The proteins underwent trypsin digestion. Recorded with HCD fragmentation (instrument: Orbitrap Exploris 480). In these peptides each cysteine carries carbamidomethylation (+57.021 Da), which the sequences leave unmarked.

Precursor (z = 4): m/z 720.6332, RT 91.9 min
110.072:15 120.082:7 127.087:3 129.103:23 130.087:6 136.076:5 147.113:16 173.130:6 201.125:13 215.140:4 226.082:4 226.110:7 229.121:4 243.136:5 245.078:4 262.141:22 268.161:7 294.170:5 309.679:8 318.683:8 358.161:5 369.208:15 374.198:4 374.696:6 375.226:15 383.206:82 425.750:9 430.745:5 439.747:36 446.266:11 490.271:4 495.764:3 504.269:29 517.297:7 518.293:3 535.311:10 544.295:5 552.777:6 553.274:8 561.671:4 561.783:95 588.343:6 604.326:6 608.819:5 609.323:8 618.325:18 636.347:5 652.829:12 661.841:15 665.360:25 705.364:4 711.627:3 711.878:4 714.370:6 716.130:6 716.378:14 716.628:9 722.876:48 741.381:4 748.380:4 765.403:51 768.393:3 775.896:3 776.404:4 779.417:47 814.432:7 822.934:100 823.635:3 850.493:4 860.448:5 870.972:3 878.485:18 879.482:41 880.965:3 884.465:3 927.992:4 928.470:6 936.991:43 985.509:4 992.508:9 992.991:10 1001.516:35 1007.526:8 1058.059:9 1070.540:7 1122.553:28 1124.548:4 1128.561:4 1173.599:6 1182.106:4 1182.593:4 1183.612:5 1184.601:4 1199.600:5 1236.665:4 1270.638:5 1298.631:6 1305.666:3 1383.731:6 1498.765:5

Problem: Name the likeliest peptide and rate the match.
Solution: HRLQTEIEDLSIDLERANSAAAALDK
Estimated confidence: near certain
Other candidates: none

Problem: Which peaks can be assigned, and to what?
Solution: 822.93: y16^2+, 561.78: b9^2+, 383.21: b6^2+, 765.40: b6, 722.88: y14^2+, 779.42: y15^2+, 936.99: y18^2+, 879.48: y17^2+, 439.75: b7^2+, 1001.52: y19^2+, 504.27: b8^2+, 1122.55: b9, 665.36: y13^2+, 129.10: y1-H2O, 262.14: y2, 878.49: b7, 618.33: b10^2+, 147.11: y1, 375.23: y3, 110.07: immonium H, 661.84: b11^2+, 716.38: precursor-NH3^4+, 201.13: int LS, 652.83: b11-H2O^2+, 446.27: y4, 535.31: b4, 992.99: y19-NH3^2+, 1058.06: y20^2+, 992.51: y19-H2O^2+, 716.63: precursor-NH3^4+ isotope, 309.68: b5-H2O^2+, 1007.53: b8, 609.32: b10-H2O^2+, 318.68: b5^2+, 553.27: b9-NH3^2+, 268.16: b4^2+, 814.43: y16-NH3^2+, 517.30: y5, 928.47: y18-NH3^2+, 374.70: b6-NH3^2+, 130.09: y1-NH3, 173.13: int LS-CO, 716.13: precursor-H2O^4+, 552.78: b9-H2O^2+, 714.37: y14-NH3^2+, 1173.60: b21-NH3^2+, 588.34: y6, 860.45: y9, 608.82: y12^2+, 294.17: b2, 358.16: int IED, 1199.60: y12-NH3, 243.14: int EI, 544.30: y11^2+, 430.75: b7-H2O^2+, 245.08: int ED, 374.20: b6-H2O^2+, 1182.11: b21^2+, 748.38: b6-NH3, 229.12: int DL, 927.99: y18-H2O^2+, 215.14: int EI-CO, 850.49: a7, 776.40: b13^2+ isotope, 775.90: b13^2+, 518.29: b4-NH3, 1305.67: b11-NH3, 870.97: y17-NH3^2+

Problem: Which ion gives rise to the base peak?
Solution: m/z 822.934 is identified as y16^2+, representing the last 16 residues (SIDLERANSAAAALDK), charge 2+.

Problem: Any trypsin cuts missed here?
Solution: The count is 2, after R2 and R16.

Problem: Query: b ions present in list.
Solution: b2, b4, b5, b6, b7, b8, b9, b10, b11, b13 and b21.